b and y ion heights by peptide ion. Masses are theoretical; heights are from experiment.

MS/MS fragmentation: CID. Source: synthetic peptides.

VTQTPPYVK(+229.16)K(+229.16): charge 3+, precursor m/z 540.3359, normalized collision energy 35
201.123 2 b2
329.182 2 b3
367.270 4 y2(2+)
376.276 12 y1
416.805 2 y3(2+)
430.230 17 b4
498.336 4 y4(2+)
527.282 10 b5
546.863 9 y5(2+)
595.389 100 y6(2+)
622.366 2 b9(2+)
624.335 2 b6
645.913 28 y7(2+)
709.942 13 y8(2+)
733.534 15 y2

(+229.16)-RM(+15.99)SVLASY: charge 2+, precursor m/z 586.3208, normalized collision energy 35
182.081 7 y1
269.113 19 y2
340.150 2 y3
360.207 4 b4(2+)
386.271 5 b1
416.749 18 b5(2+)
452.268 40 b6(2+)
495.784 100 b7(2+)
533.307 5 b2
620.339 1 b3
639.335 1 y6
719.407 6 b4
832.491 9 b5
903.528 12 b6
990.560 3 b7

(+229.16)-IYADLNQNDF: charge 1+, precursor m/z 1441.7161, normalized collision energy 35
506.318 17 b2
523.215 1 y4
577.355 17 b3
637.258 1 y5
692.382 100 b4
750.342 2 y6
805.466 29 b5
919.509 26 b6
936.406 8 y8
1047.567 23 b7
1099.469 4 y9
1161.610 13 b8
1276.637 35 b9

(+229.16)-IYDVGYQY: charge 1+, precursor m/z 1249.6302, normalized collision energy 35
506.318 11 b2
621.345 100 b3
629.293 1 y5
720.413 41 b4
777.434 39 b5
907.383 3 y7
940.498 64 b6
1068.556 89 b7

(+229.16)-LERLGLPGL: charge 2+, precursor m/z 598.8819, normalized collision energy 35
189.123 1 y2
286.176 100 y3
343.254 19 b1
371.245 5 b4(2+)
399.260 8 y4
399.755 37 b5(2+)
427.758 3 y8(2+)
456.282 49 y5
472.297 29 b2
504.824 27 b7(2+)
533.335 46 b8(2+)
569.366 6 y6
628.398 10 b3
725.467 32 y7
741.482 5 b4
798.503 17 b5
854.509 32 y8
911.588 82 b6
1065.662 3 b8

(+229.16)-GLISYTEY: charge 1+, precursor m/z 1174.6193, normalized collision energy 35
400.276 63 b2
513.360 100 b3
600.392 82 b4
763.455 54 b5
864.503 58 b6
888.435 1 y7
993.545 75 b7

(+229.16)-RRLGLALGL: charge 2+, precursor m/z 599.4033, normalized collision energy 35
356.743 1 b4(2+)
386.271 2 b1
413.285 3 b5(2+)
448.803 6 b6(2+)
505.345 3 b7(2+)
533.856 12 b8(2+)
543.350 100 y6
812.535 5 y8

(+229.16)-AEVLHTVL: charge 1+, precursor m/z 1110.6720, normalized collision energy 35
430.250 28 b2
469.277 2 y4
529.318 48 b3
642.402 87 b4
681.429 2 y6
779.461 74 b5
810.472 2 y7
880.509 80 b6
979.577 100 b7

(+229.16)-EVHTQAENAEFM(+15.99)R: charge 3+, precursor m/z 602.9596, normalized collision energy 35
298.174 18 b3(2+)
335.155 12 y5(2+)
348.698 35 b4(2+)
359.213 24 b1
412.727 59 b5(2+)
448.245 76 b6(2+)
458.281 12 b2
469.223 35 y3
512.767 100 b7(2+)
556.245 12 y9(2+)
569.788 94 b8(2+)
595.340 59 b3
669.302 53 y5
696.388 12 b4
724.833 24 y12(2+)
743.362 12 b11(2+)
783.345 53 y6
816.880 6 b12(2+)
895.484 12 b6
912.388 35 y7
983.425 41 y8

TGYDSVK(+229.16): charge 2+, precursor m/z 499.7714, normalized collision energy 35
159.076 1 b2
322.140 10 b3
376.276 100 y1
420.737 15 y5(2+)
437.167 27 b4
449.248 2 y6(2+)
475.344 32 y2
524.199 9 b5
562.376 34 y3
623.267 19 b6
677.403 35 y4
840.466 2 y5